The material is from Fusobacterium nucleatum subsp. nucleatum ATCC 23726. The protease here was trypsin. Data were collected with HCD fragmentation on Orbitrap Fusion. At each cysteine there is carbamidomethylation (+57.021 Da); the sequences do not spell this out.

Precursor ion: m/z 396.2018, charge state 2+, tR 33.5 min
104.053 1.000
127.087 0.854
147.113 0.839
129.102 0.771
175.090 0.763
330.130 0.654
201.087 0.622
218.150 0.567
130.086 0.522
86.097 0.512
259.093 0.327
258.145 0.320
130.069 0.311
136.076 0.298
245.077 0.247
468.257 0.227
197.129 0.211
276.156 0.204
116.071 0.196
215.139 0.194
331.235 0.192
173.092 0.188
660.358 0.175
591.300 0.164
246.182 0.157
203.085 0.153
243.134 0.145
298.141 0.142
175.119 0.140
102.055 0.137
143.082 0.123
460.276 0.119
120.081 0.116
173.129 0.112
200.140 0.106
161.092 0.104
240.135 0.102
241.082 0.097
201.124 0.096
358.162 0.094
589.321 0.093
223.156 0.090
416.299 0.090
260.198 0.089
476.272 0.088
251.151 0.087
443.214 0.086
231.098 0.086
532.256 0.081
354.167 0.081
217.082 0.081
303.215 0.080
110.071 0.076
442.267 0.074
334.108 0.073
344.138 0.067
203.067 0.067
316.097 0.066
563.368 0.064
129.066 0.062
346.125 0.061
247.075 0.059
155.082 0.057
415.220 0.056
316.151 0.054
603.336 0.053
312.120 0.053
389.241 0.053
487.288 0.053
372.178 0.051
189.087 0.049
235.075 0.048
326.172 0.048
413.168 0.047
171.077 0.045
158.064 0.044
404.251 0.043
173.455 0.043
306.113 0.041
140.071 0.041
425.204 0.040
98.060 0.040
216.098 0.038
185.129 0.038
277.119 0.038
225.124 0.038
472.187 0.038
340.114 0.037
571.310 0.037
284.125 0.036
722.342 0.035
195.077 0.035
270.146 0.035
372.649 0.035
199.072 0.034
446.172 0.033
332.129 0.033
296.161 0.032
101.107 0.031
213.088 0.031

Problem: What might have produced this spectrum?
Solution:
#1 MAEEIAK, 99%

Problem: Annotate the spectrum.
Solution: imm(M) 104.053, y1 147.113, y1-H2O 129.102, a2 175.090, internal AEE 330.130, y2 218.150, y1-NH3 130.086, imm(L/I) 86.097, y3 331.235, y6 660.358, b2 203.085, imm(E) 102.055, y4 460.276, y2-H2O 200.140, y2-NH3 201.124, y5 589.321, internal AEEI 443.214, internal EEI-H2O 354.167, y4-H2O 442.267, internal AEE-H2O 312.120, internal EEI 372.178, y5-H2O 571.310, b3 332.129, imm(K) 101.107

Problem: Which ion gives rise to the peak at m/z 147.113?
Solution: The ion y1 gives the peak at m/z 147.113; it corresponds to the last residue (K), charge 1+.

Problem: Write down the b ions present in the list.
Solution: b2 and b3.